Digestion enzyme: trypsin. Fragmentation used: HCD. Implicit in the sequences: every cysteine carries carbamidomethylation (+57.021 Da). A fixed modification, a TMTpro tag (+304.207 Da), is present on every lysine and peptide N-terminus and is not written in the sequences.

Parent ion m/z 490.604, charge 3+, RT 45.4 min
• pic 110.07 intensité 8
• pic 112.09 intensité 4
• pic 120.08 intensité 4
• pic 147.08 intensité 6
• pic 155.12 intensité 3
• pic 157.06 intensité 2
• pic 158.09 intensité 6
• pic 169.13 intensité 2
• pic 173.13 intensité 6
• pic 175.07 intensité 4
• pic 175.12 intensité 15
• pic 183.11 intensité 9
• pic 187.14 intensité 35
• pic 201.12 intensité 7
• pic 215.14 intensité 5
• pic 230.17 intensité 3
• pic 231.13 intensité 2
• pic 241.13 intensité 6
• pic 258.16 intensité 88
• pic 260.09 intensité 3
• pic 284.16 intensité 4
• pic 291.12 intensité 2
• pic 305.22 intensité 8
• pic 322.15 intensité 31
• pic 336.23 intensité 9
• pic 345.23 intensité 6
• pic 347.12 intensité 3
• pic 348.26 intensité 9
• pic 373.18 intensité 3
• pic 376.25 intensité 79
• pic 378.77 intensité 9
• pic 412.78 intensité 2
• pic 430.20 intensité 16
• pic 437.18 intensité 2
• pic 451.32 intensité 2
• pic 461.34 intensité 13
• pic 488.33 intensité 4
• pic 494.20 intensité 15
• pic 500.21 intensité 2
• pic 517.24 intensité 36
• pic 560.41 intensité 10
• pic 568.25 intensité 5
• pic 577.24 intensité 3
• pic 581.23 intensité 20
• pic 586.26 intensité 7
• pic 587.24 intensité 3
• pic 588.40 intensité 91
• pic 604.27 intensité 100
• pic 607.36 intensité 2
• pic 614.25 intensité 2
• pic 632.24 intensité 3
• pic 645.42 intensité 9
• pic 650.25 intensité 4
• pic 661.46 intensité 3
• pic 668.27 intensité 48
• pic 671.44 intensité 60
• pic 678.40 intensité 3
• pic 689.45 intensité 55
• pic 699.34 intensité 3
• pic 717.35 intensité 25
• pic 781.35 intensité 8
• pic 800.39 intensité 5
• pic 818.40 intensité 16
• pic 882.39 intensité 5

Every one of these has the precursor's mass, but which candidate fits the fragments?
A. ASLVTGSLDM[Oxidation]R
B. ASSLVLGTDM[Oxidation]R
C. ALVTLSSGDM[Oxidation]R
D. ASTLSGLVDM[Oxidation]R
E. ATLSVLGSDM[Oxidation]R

Chosen: C (ALVTLSSGDM[Oxidation]R). Matched ions (b and y): 4 for A, 4 for B, 12 for C, 4 for D and 6 for E.

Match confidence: 0.99
Annotated peaks:
| m/z | ion |
|---|---|
| 112.09 | R-NH3 immonium |
| 147.08 | internal SS-CO |
| 157.06 | internal SS-H2O |
| 158.09 | y1-NH3 |
| 173.13 | internal VT-CO |
| 175.07 | internal SS |
| 175.12 | y1 |
| 183.11 | internal VT-H2O |
| 187.14 | internal TL-CO |
| 201.12 | internal VT |
| 215.14 | internal TL |
| 258.16 | y2-CH4SO |
| 260.09 | internal SGD |
| 291.12 | y5^2 |
| 305.22 | intact tag |
| 322.15 | y2 |
| 347.12 | internal SSGD |
| 348.26 | a1 |
| 373.18 | y3-CH4SO |
| 376.25 | b1 |
| 430.20 | y4-CH4SO |
| 437.18 | y3 |
| 461.34 | a2 |
| 494.20 | y4 |
| 517.24 | y5-CH4SO |
| 560.41 | a3 |
| 581.23 | y5 |
| 588.40 | b3 |
| 604.27 | y6-CH4SO |
| 650.25 | y6-H2O |
| 661.46 | a4 |
| 668.27 | y6 |
| 671.44 | b4-H2O |
| 689.45 | b4 |
| 717.35 | y7-CH4SO |
| 781.35 | y7 |
| 818.40 | y8-CH4SO |
| 882.39 | y8 |